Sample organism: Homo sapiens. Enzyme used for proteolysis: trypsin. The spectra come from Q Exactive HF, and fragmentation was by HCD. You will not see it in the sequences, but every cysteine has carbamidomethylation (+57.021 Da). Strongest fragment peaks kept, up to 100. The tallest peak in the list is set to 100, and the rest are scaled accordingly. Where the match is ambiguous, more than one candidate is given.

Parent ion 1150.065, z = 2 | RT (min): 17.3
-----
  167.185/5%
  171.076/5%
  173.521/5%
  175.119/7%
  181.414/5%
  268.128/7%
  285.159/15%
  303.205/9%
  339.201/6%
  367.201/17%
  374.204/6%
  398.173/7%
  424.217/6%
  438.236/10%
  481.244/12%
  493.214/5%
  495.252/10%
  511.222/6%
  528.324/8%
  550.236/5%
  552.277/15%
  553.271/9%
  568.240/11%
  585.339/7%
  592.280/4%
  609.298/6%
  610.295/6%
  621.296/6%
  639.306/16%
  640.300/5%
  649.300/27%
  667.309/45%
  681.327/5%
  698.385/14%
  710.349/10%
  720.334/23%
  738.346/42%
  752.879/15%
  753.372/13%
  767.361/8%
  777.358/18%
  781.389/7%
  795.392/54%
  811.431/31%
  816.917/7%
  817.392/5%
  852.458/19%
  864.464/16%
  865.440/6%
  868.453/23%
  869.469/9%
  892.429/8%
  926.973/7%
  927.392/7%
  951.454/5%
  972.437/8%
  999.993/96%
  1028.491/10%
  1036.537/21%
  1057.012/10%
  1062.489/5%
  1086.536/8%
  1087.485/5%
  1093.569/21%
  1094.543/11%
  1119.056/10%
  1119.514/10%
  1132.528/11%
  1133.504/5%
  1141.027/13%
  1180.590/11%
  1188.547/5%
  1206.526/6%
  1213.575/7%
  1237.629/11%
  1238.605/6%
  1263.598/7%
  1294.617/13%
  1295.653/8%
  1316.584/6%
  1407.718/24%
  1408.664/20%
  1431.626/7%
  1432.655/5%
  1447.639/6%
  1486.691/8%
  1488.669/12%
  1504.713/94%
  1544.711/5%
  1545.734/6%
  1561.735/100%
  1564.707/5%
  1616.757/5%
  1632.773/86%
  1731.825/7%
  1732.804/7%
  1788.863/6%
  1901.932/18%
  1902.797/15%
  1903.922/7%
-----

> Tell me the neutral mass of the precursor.
First m/z − 1.00728, then × 2: 2298.115 Da.

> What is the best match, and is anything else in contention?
{"GEGGPP(ox)GVAGPP(ox)GGSGPAGP(ox)P(ox)GPQGVK": "85%"}

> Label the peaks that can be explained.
[(1561.735, "y18"), (999.993, "y23²⁺"), (1504.713, "y17"), (1632.773, "y19"), (667.309, "b8"), (738.346, "b9"), (811.431, "y8"), (649.300, "b8-H2O"), (868.453, "y9"), (720.334, "b9-H2O"), (1093.569, "y12"), (1036.537, "y11"), (1901.932, "y22"), (777.358, "b10-H2O"), (367.201, "internal PP(ox)GV"), (639.306, "y15-NH3²⁺"), (752.879, "y17²⁺"), (552.277, "internal P(ox)GPQGV"), (698.385, "y7"), (1141.027, "precursor-H2O²⁺"), (1294.617, "y15"), (1488.669, "b19"), (568.240, "b7"), (1237.629, "y14"), (1180.590, "y13"), (1057.012, "y25²⁺"), (710.349, "a9"), (438.236, "internal PP(ox)GVA"), (1119.514, "b14"), (1028.491, "y24²⁺"), (303.205, "y3"), (528.324, "y5"), (892.429, "b11"), (268.128, "internal GPP(ox)"), (816.917, "y19²⁺"), (398.173, "b5"), (781.389, "y18²⁺"), (1431.626, "b18"), (585.339, "y6"), (1206.526, "b15"), (511.222, "b6"), (1788.863, "y21"), (610.295, "y14-H2O²⁺"), (550.236, "b7-H2O"), (1188.547, "b15-H2O"), (951.454, "y22²⁺"), (171.076, "internal P(ox)G"), (1544.711, "y18-NH3"), (1062.489, "b13")]

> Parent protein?
Collagen alpha-1(III) chain (COL3A1, P02461), residues 834 to 860.

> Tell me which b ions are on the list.
b5, b6, b7, b8, b9, b11, b13, b14, b15, b18 and b19.

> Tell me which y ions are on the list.
y3, y5, y6, y7, y8, y9, y11, y12, y13, y14, y15, y17, y18, y19, y21, y22, y23, y24 and y25.

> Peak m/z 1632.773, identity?
The annotation at m/z 1632.773 is y19, which stands for the last 19 residues (AGPPGGSGPAGPPGPQGVK), charge 1+.